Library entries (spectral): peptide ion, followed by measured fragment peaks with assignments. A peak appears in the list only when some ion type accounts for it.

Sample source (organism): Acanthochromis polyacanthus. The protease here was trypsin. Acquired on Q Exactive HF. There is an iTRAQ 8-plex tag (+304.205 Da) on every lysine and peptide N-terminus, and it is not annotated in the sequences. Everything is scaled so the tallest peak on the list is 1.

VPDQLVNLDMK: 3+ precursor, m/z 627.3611
```
(104.053 0.06) "imm. M"
(305.210 0.18) "intact tag"
(327.200 0.01) "int LVN"
(341.146 0.29) "int PDQ"
(343.160 0.04) "int NLD"
(376.286 0.05) "a1"
(404.279 1.00) "b1"
(451.316 0.34) "y1"
(553.300 0.03) "int PDQLV"
(582.357 0.21) "y2"
(616.361 0.10) "b3"
(667.340 0.01) "int PDQLVN"
(697.383 0.19) "y3"
(716.426 0.01) "a4"
(744.417 0.37) "b4"
(810.465 0.05) "y4"
(829.508 0.01) "a5"
(857.500 0.14) "b5"
(907.479 0.02) "y5-NH3"
(924.511 0.11) "y5"
(956.568 0.04) "b6"
(1023.574 0.01) "y6"
```
Match probability: 99%

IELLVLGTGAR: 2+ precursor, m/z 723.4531
```
(102.056 0.06) "imm. E"
(112.087 0.15) "imm. R-NH3"
(158.093 0.15) "y1-NH3"
(175.119 1.00) "y1"
(390.303 0.09) "a1"
(418.294 0.81) "b1"
(461.244 0.05) "y5"
(547.339 0.08) "b2"
(574.329 0.06) "y6"
(660.427 0.07) "b3"
(673.395 0.07) "y7"
(786.485 0.07) "y8"
(899.564 0.17) "y9"
(1028.609 0.35) "y10"
```
Match probability: 99%

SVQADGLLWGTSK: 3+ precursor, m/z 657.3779
```
(101.071 0.05) "imm. Q"
(159.092 1.00) "imm. W"
(244.090 0.03) "int ADG"
(300.170 0.03) "int LW"
(305.210 0.21) "intact tag"
(392.242 0.10) "b1"
(451.315 0.46) "y1"
(473.301 0.03) "b2-H2O"
(491.313 0.14) "b2"
(538.349 0.21) "y2"
(619.369 0.17) "b3"
(639.398 0.12) "y3"
(678.411 0.09) "y4-H2O"
(690.409 0.06) "b4"
(696.417 0.39) "y4"
(805.437 0.12) "b5"
(862.455 0.52) "b6"
(864.480 0.09) "y5-H2O"
(882.495 0.16) "y5"
(947.548 0.12) "a7"
(975.540 0.45) "b7"
(1088.625 0.24) "b8"
```
Match probability: 99%

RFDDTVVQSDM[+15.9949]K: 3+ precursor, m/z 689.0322
```
(101.071 0.39) "imm. Q"
(305.210 0.79) "intact tag"
(362.204 0.27) "b3^2"
(419.720 0.69) "b4^2"
(448.231 0.10) "y9^3"
(451.316 1.00) "y1"
(461.239 0.09) "b5-H2O^2"
(470.245 0.70) "b5^2"
(510.773 0.17) "b6-H2O^2"
(519.779 0.78) "b6^2"
(534.355 0.44) "y2-CH4SO"
(569.312 0.32) "b7^2"
(598.354 0.26) "y2"
(633.340 0.21) "b8^2"
(649.383 0.23) "y3-CH4SO"
(713.374 0.17) "y3"
(723.410 0.18) "b3"
(734.367 0.10) "b10^2"
(736.412 0.46) "y4-CH4SO"
(800.409 0.31) "y4"
(838.434 0.37) "b4"
(864.475 0.21) "y5-CH4SO"
(921.468 0.21) "b5-H2O"
(928.476 0.10) "y5"
(939.482 0.42) "b5"
(1010.556 0.31) "a6"
(1038.551 0.53) "b6"
(1109.620 0.18) "a7"
(1137.615 0.30) "b7"
```
Match probability: 99%

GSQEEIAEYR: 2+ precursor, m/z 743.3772
```
(102.056 0.10) "imm. E"
(112.087 0.12) "imm. R-NH3"
(136.076 0.22) "imm. Y"
(158.093 0.19) "y1-NH3"
(175.119 0.99) "y1"
(321.153 0.19) "y2-NH3"
(338.182 1.00) "y2"
(362.231 0.34) "b1"
(421.266 0.06) "a2"
(449.260 0.10) "b2"
(538.260 0.14) "y4"
(577.324 0.12) "b3"
(651.342 0.19) "y5"
(706.371 0.13) "b4"
(734.367 0.07) "parent-H2O^2"
(762.393 0.18) "y6-H2O"
(780.391 0.18) "y6"
(835.408 0.38) "b5"
(948.486 0.16) "b6"
(1019.521 0.20) "b7"
(1020.478 0.08) "y8-NH3"
(1124.524 0.16) "y9"
(1148.573 0.21) "b8"
```
Match probability: 99%